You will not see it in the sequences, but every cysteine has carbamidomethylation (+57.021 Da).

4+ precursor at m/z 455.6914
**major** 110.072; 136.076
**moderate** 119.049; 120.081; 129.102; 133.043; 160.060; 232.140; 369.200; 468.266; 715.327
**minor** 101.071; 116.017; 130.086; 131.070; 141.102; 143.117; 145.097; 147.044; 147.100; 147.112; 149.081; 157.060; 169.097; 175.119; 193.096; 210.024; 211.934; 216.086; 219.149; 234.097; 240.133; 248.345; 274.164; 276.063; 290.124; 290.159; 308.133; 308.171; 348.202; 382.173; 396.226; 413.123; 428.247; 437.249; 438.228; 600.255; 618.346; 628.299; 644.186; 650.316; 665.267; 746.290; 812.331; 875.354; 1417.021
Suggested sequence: YGIHCDQACSCVHGR
Confidence in the match: 0.99
Chemical formula: C72H110N26O24S3
Monoisotopic mass: 1818.7348 Da
Matched intensity: 53%
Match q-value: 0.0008
Source protein: Stabilin-2 (STAB2, Q8WWQ8)
Organism: Homo sapiens
Measured neutral mass: 1818.736 Da
Peak assignments:
ion	m/z
imm(Q)	101.071
imm(H)	110.072
imm(C(cam))	133.043
imm(Y)	136.076
y1	175.119
a2	193.096
y2	232.140
CD internal	276.063
GIH internal	308.171
y3	369.200
HCD internal	413.123
y4	468.266
y5	628.299
y6	715.327
b6	746.290
y7	875.354

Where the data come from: The sample derives from Homo sapiens. Conditions of this sample: material: cultured cells incubated with human plasma; treatment: human plasma and biotin (TurboID proximity labeling); extract: streptavidin pull-down of biotinylated proteins. Protein digestion was performed with trypsin. Instrument: Q Exactive; fragmentation: HCD.